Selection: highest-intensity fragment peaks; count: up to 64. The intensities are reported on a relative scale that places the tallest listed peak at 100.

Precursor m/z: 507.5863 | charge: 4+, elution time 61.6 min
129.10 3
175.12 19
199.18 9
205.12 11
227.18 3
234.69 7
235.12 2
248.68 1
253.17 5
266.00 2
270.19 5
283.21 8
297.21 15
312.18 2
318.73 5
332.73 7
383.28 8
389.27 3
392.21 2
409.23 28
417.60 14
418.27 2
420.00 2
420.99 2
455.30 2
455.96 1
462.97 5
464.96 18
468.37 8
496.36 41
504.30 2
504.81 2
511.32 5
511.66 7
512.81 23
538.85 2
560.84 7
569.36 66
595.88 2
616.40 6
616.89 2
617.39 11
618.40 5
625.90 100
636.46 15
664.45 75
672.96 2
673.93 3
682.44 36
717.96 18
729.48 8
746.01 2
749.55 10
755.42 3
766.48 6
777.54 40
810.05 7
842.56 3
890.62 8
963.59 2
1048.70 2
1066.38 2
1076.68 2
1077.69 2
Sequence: LRLLPALLILRAFKPHR
Match confidence: 99%
Other contenders: n/a
PTMs: none
Elemental formula: C97H167N29O18
Monoisotopic mass: 2026.3044 Da
Explained intensity: 87%
Bonds covered: 12 of 16
Measured neutral mass: 2026.316 Da
Order not shown by the fragments: L1-R2, L10-F13
Assignments: [(175.12, "y1 +R"), (312.18, "y2 +H"), (409.23, "y3 +P"), (205.12, "y3++"), (512.81, "y8++"), (569.36, "y9++ +I"), (625.90, "y10++ +L"), (417.60, "y10+++"), (682.44, "y11++ +L"), (455.30, "y11+++"), (717.96, "y12++ +A"), (766.48, "y13++ +P"), (511.32, "y13+++"), (270.19, "b2 +LR"), (383.28, "b3 +L"), (496.36, "b4 +L"), (248.68, "b4++"), (297.21, "b5++ +P"), (664.45, "b6 +A"), (332.73, "b6++"), (777.54, "b7 +L"), (389.27, "b7++"), (890.62, "b8 +L"), (746.01, "b13++"), (810.05, "b14++ +K"), (392.21, "y3-NH3"), (504.30, "y8-NH3++"), (560.84, "y9-NH3++"), (617.39, "y10-NH3++"), (673.93, "y11-NH3++"), (253.17, "b2-NH3"), (468.37, "a4"), (636.46, "a6"), (749.55, "a7"), (199.18, "internal LL-CO"), (227.18, "internal LL"), (235.12, "internal PH"), (511.66, "y13+++ M+1")]

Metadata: organism=Homo sapiens. The peptides come from proteins digested with trypsin. Fragmentation method: HCD.